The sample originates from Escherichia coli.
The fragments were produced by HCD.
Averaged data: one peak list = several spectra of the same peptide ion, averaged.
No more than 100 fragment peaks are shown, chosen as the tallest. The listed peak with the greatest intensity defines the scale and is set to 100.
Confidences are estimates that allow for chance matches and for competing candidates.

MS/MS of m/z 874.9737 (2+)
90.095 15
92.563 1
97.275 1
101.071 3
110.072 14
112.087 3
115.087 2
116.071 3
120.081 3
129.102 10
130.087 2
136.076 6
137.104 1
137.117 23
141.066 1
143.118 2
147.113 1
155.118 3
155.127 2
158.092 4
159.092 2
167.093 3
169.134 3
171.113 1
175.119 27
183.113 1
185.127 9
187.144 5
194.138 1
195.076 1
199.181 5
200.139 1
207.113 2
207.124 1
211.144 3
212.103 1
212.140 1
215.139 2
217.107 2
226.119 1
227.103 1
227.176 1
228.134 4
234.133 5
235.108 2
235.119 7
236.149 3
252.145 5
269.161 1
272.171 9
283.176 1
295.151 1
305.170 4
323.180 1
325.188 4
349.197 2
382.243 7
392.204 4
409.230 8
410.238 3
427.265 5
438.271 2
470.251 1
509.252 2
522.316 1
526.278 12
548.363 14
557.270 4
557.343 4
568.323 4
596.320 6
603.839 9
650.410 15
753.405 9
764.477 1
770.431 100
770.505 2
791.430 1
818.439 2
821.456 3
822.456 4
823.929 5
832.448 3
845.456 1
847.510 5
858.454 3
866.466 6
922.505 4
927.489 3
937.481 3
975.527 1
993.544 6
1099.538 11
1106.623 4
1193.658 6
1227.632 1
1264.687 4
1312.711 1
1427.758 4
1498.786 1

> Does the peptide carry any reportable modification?
Modifications to report: none.

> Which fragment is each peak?
110.07  H immonium
112.09  R-NH3 immonium
158.09  y1-NH3
175.12  y1
199.18  a2
227.18  b2
295.15  y2-NH3
392.20  y3-NH3
409.23  y3
410.24  b4-H2O
522.32  y4
603.84  y10++
650.41  y5
818.44  y14++
822.46  y7
866.47  p-NH3++
927.49  b8
937.48  y8
1099.54  b10
1227.63  b11

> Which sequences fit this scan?
LISNDLRDGDKLPHR
Est. probability: 90%

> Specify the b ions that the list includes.
b2, b8, b10 and b11.

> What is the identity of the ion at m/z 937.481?
Ion: y8. m/z: 937.481. Corresponds to the last 8 residues (DGDKLPHR), charge 1+.